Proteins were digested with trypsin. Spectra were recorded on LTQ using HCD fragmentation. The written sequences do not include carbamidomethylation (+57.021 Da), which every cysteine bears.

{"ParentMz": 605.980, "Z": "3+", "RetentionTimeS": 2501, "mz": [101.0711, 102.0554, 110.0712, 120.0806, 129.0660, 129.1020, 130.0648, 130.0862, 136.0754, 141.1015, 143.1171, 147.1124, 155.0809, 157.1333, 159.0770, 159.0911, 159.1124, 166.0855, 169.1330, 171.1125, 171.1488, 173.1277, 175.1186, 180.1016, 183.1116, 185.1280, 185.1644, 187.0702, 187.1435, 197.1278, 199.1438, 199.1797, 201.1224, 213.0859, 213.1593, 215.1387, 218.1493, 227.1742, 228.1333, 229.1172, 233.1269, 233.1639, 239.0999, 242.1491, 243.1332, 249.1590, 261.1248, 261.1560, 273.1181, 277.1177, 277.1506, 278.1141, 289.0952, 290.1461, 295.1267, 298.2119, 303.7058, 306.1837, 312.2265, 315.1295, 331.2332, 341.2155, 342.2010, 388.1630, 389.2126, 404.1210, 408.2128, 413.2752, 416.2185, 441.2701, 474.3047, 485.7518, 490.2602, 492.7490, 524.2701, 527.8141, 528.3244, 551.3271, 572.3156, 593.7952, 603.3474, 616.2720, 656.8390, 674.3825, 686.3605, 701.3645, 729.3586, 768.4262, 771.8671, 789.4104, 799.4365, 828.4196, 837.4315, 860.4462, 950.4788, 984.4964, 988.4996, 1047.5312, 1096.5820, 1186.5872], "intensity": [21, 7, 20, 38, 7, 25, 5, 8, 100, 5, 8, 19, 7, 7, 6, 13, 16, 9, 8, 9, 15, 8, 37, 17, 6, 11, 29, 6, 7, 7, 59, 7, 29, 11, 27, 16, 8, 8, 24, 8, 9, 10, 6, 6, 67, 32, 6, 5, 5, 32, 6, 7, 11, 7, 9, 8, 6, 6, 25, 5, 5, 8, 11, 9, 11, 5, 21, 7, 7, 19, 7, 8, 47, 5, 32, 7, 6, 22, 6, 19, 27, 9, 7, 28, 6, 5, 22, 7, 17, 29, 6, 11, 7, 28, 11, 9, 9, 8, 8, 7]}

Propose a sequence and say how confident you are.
{"VLLDCGAVQADALTVDR": "very high"}

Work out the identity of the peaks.
ion	m/z
imm. Q	101.0711
y1	175.1186
a2	185.1644
b2	213.1593
internal GAV	228.1333
y2-NH3	273.1181
internal CGA	289.0952
y2	290.1461
internal QAD	315.1295
internal LLD	342.2010
internal CGAV	388.1630
y3	389.2126
internal DCGA	404.1210
a4	413.2752
b4	441.2701
y9-H2O^2	485.7518
y4	490.2602
y5	603.3474
y6	674.3825
a7	701.3645
b7	729.3586
y7	789.4104
b8	828.4196
y8	860.4462
y9	988.4996

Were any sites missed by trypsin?
None.

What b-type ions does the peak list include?
b2, b4, b7 and b8.

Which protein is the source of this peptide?
L-arabinokinase (ARA1, O23461), residues 122 to 138 (shared; other genes: 3).

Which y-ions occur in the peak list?
y1, y2, y3, y4, y5, y6, y7, y8 and y9.